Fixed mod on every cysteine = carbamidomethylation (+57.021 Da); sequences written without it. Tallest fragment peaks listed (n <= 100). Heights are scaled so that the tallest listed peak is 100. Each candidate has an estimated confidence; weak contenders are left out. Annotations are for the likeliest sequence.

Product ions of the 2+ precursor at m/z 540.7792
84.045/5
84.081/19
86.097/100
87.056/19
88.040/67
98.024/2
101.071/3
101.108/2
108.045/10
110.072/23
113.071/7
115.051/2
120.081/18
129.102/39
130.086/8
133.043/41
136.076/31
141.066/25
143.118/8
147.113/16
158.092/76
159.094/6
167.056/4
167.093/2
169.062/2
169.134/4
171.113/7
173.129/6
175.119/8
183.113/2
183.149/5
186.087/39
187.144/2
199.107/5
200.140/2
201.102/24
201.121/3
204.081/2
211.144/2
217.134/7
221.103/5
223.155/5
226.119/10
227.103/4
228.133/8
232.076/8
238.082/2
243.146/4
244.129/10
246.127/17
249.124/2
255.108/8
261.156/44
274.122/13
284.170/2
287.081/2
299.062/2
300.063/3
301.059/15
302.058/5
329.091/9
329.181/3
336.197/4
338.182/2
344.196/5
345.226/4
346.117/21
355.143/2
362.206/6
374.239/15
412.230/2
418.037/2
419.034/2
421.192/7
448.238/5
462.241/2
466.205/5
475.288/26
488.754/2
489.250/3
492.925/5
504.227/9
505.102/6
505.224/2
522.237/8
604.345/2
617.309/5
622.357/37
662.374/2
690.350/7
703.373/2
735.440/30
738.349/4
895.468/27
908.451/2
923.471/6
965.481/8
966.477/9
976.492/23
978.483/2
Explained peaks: 147.113 is y1+, 261.156 is y2+, 374.239 is y3+, 475.288 is y4+, 622.357 is y5+, 735.440 is y6+, 895.468 is y7+, 448.238 is y7++, 186.087 is b2+, 346.117 is b3+, 129.102 is y1-H2O+, 130.086 is y1-NH3+, 243.146 is y2-H2O+, 244.129 is y2-NH3+, 604.345 is y5-H2O+, 169.062 is b2-NH3+, 329.091 is b3-NH3+, 87.056 is a1+, 158.092 is a2+, 200.140 is internal IN-CO, 204.081 is internal AC-CO, 228.133 is internal IN, 232.076 is internal AC, 246.127 is internal CL-CO, 249.124 is internal FT, 274.122 is internal CL, 329.181 is internal TIN, 344.196 is internal LFT-H2O, 362.206 is internal LFT, 421.192 is internal CLF, 522.237 is internal CLFT, 84.081 is immonium K-NH3, 86.097 is immonium L/I, 101.108 is immonium K, 120.081 is immonium F, 133.043 is immonium C(cam)
Suggested sequence: NACLFTINK - firm
Precursor error: +0.4 ppm
Matched intensity: 60%
Bond coverage: 7 of 8
Precursor neutral mass: 1079.544 Da

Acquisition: The sample was taken from Homo sapiens. The sample: run type: fraction series; strain: Hep3B; material: cells; health: hepatocellular carcinoma; method: Q Exactive, data-dependent LC-MS/MS; fraction: fraction 10. Frag. method: HCD.